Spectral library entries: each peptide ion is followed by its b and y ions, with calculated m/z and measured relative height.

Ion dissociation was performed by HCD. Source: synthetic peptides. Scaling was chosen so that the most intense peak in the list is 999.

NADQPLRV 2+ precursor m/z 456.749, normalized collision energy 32
```
mass=484.324 rel_int=999 ann=y4+
mass=727.410 rel_int=789 ann=y6+
mass=612.383 rel_int=659 ann=y5+
mass=186.087 rel_int=410 ann=b2+
mass=798.447 rel_int=120 ann=y7+
mass=274.187 rel_int=110 ann=y2+
mass=301.114 rel_int=100 ann=b3+
mass=387.271 rel_int=50 ann=y3+
mass=118.086 rel_int=20 ann=y1+
mass=242.666 rel_int=20 ann=y4++
mass=429.173 rel_int=20 ann=b4+
```

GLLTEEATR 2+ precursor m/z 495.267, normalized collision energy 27
```
mass=706.337 rel_int=999 ann=y6+
mass=605.289 rel_int=450 ann=y5+
mass=819.421 rel_int=400 ann=y7+
mass=171.113 rel_int=280 ann=b2+
mass=410.214 rel_int=240 ann=y7++
mass=476.246 rel_int=210 ann=y4+
mass=284.197 rel_int=150 ann=b3+
mass=347.204 rel_int=80 ann=y3+
mass=385.245 rel_int=80 ann=b4+
mass=353.672 rel_int=50 ann=y6++
mass=276.167 rel_int=40 ann=y2+
mass=175.119 rel_int=30 ann=y1+
```

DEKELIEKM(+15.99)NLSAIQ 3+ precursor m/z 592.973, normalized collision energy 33
```
mass=147.076 rel_int=999 ann=y1+
mass=260.160 rel_int=120 ann=y2+
mass=615.298 rel_int=90 ann=b5+
mass=502.214 rel_int=70 ann=b4+
mass=728.383 rel_int=60 ann=b6+
mass=623.803 rel_int=40 ann=b10++
mass=245.077 rel_int=30 ann=b2+
mass=373.172 rel_int=30 ann=b3+
mass=759.379 rel_int=30 ann=b13++
mass=680.345 rel_int=20 ann=b11++
mass=857.425 rel_int=20 ann=b7+
mass=723.861 rel_int=10 ann=b12++
```